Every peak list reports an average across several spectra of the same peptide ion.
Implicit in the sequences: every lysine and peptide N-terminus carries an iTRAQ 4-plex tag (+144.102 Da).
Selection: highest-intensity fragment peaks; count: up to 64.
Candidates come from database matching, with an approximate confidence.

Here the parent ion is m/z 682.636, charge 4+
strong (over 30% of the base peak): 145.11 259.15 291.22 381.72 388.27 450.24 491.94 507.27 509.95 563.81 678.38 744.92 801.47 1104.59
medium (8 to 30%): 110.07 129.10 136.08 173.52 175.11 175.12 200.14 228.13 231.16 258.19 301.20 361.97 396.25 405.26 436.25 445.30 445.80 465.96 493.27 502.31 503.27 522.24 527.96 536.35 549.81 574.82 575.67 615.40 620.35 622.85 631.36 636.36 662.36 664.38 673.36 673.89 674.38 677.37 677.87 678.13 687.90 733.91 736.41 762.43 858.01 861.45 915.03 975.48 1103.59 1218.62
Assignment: TKEDHNLINILNNENKNK (99%)
Modifications: only the fixed ones
Residues whose order the peaks leave open: T1-D4, N12-E14, N15-K16
Fragment annotation: 291.22 is y1+, 405.26 is y2+, 396.25 is y4++, 574.82 is y7++, 631.36 is y8++, 687.90 is y9++, 744.92 is y10++, 801.47 is y11++, 858.01 is y12++, 915.03 is y13++, 762.43 is b4+, 381.72 is b4++, 450.24 is b5++, 507.27 is b6++, 563.81 is b7++, 620.35 is b8++, 677.37 is b9++, 733.91 is b10++, 622.85 is y8-NH3++, 736.41 is y10-NH3++, 678.13 is prec-H2O++++, 678.38 is prec-NH3++++, 200.14 is internal NL-CO, 228.13 is internal NL, 110.07 is imm H, 145.11 is cleaved tag

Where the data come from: Species sampled: Plasmodium falciparum. Which fragmentation method? HCD.